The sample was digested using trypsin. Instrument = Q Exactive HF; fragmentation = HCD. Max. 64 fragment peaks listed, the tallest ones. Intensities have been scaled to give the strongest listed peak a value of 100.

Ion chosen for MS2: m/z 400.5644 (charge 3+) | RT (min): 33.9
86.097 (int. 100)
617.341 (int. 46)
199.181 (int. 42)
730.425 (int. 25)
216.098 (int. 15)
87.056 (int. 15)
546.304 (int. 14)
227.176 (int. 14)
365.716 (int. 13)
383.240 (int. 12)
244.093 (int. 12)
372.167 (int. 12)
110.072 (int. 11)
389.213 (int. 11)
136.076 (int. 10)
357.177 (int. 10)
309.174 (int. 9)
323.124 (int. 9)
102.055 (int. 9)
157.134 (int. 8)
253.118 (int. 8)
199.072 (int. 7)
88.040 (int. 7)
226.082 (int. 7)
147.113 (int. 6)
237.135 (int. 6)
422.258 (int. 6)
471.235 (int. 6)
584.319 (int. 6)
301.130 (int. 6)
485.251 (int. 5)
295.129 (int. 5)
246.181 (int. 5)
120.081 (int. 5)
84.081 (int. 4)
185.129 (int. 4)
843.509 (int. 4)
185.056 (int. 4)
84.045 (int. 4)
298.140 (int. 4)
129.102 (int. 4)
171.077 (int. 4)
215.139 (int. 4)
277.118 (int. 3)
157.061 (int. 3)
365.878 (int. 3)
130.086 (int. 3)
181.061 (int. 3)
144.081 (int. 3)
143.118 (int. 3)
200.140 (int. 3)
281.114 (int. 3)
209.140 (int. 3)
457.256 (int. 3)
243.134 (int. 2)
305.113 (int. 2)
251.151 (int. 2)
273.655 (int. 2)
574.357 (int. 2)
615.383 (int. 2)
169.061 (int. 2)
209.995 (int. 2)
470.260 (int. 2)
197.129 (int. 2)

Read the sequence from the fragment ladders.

Taking the precursor at m/z 400.5644 with its charge of 3+, we get a neutral mass of 1198.671 Da.

y ions read from the C-terminal end; the starting point is water plus a proton (19.018):
y1 147.113: +128.095 = K
y2 246.181: +99.068 = V
y3 383.240: +137.059 = H
y4 546.304: +163.064 = Y
y5 617.341: +71.037 = A
y6 730.425: +113.084 = L/I
y7 843.509: +113.084 = L/I
Between the last y ion and the whole peptide (MH+): 356.17 = a gap, left open

With a proton (1.007) as the starting point, the b ladder from the N-terminus reads:
b2 244.093: +243.086 = possibly D + Q, or E + N, or G + W
b3 357.177: +113.084 = L/I
b4 470.260: +113.083 = L/I

That gives [243.086 Da]LLLAYHVK; these steps do not settle the rest. Leu and Ile weigh the same, so both are written L.

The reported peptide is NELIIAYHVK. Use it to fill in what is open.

243.086 Da is NE, whose residues add up to 243.086.
The peptide's calculated mass is 1198.671 Da.

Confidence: 0.99
Peaks accounted for: immonium E-H2O (84.045) | immonium K-NH3 (84.081) | immonium L/I (86.097) | a(1) (87.056) | immonium E (102.055) | immonium H (110.072) | y(1)-H2O (129.102) | y(1)-NH3 (130.086) | immonium Y (136.076) | y(1) (147.113) | int IA-CO (157.134) | int IA (185.129) | int LI-CO (199.181) | int HV-CO (209.140) | int EL-CO (215.139) | a(2) (216.098) | b(2)-H2O (226.082) | int LI (227.176) | int HV (237.135) | int EL (243.134) | b(2) (244.093) | y(2) (246.181) | y(4) 2+ (273.655) | int YH (301.130) | y(5) 2+ (309.174) | b(3) (357.177) | y(6) 2+ (365.716) | int AYH (372.167) | y(3) (383.240) | y(7) 2+ (422.258) | b(4) (470.260) | int AYHV (471.235) | int IAYH (485.251) | y(4) (546.304) | y(5) (617.341) | y(6) (730.425) | y(7) (843.509)